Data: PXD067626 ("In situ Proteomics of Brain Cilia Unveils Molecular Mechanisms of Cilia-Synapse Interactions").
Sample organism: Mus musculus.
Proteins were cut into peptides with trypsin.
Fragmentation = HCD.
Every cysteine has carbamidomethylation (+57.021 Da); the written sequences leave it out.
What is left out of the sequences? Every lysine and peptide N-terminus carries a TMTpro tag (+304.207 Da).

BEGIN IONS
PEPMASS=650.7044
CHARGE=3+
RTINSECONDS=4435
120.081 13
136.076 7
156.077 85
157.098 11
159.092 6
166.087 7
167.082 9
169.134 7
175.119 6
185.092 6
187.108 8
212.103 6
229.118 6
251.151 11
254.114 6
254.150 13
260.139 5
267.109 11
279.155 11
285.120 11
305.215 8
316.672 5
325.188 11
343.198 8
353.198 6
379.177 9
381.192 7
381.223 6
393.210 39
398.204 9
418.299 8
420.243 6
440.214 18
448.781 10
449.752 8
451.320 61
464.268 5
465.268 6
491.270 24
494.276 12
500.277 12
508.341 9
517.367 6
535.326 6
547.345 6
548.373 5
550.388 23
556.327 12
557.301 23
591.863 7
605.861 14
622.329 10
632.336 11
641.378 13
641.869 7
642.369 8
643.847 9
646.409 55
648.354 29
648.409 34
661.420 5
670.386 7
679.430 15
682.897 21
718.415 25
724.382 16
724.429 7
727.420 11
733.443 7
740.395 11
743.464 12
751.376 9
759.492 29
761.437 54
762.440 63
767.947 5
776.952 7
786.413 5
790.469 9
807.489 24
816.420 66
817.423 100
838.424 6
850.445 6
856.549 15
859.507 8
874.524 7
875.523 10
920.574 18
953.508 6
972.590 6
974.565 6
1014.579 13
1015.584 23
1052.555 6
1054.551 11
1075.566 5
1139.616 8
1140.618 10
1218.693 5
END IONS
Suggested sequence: LIDLHTNVATAVLEH
Confidence: 99%
Mods: only the fixed ones; Molecular formula: C81[13C]7H145N21[15N]2O26; Matched intensity: 25%; Cleavages seen: 12 of 14; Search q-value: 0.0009; From protein: Sec1 family domain-containing protein 1 (Scfd1, Q8BRF7); Organism: Mus musculus; Neutral mass: 1949.091 Da; Order taken from the database: I2-D3, T10-A11
Peak annotations: 156.077 y_1, 267.109 y_2-H2O, 285.120 y_2, 305.215 tag ion, 343.198 int(VATA), 398.204 y_3, 418.299 b_1, 448.781 b_5²⁺, 556.327 b_7²⁺, 605.861 b_8²⁺, 641.378 b_9²⁺, 643.847 y_12-H2O²⁺, 646.409 b_3, 682.897 b_10-H2O²⁺, 718.415 b_11-H2O²⁺, 727.420 b_11²⁺, 740.395 y_7, 759.492 b_4, 767.947 b_12-H2O²⁺, 776.952 b_12²⁺, 953.508 y_9, 1054.551 y_10